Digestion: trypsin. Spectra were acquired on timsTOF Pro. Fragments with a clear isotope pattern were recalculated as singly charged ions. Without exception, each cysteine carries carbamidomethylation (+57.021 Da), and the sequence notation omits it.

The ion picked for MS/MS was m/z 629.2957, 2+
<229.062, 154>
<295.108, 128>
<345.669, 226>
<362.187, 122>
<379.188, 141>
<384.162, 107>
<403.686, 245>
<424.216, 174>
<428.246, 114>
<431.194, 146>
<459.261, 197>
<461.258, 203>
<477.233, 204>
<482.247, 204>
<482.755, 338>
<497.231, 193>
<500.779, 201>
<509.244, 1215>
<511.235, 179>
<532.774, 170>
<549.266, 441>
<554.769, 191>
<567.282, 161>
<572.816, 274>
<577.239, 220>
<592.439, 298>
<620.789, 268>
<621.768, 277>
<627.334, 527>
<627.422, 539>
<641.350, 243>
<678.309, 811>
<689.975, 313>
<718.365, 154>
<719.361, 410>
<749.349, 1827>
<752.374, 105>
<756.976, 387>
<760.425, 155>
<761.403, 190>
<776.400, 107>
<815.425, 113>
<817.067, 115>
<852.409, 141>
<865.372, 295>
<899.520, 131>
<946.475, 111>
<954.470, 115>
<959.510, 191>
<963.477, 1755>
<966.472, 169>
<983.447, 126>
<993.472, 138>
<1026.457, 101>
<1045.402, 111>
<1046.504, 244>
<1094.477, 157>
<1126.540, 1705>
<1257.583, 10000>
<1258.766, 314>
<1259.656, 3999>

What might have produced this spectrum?
MYK[hydroxyisobutyryl]AECLEK [0.90]

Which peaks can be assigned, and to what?
1257.583  precursor
749.349  y6
963.477  y7
1126.540  y8
509.244  b3
678.309  y5
549.266  y4
620.789  precursor-17^2
482.247  y7^2
554.769  y8-18^2
295.108  b2